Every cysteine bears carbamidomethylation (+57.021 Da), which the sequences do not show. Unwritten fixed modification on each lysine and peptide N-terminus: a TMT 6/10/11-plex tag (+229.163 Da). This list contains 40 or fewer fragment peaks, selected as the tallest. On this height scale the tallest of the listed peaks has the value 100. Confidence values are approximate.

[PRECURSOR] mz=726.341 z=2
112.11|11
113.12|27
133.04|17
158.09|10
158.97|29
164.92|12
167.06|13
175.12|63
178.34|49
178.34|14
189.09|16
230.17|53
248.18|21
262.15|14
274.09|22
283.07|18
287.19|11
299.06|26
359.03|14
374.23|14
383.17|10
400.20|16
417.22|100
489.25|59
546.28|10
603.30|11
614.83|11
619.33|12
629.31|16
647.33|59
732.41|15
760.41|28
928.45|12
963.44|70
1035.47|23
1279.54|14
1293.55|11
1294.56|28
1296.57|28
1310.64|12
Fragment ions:
mz,ion
133.04,Imm-C(cam)
158.09,y1-NH3
175.12,y1
230.17,whole tag
287.19,b1
374.23,b2
400.20,y3-NH3
417.22,y3
489.25,b3
546.28,b4
619.33,a5
629.31,b5-H2O
647.33,b5
732.41,a6
760.41,b6
963.44,y8
1035.47,b8
Ranked matches: {"GSN(deam)GTICDNQR": "confident, 99%"}
Mods: deamidation on N3
Share of listed intensity explained: 58%

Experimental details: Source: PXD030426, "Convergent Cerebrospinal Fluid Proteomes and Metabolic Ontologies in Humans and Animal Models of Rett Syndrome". The study's record names Homo sapiens and Rattus norvegicus. The proteins underwent trypsin digestion. Instrument: Orbitrap Fusion Lumos; fragmentation: HCD.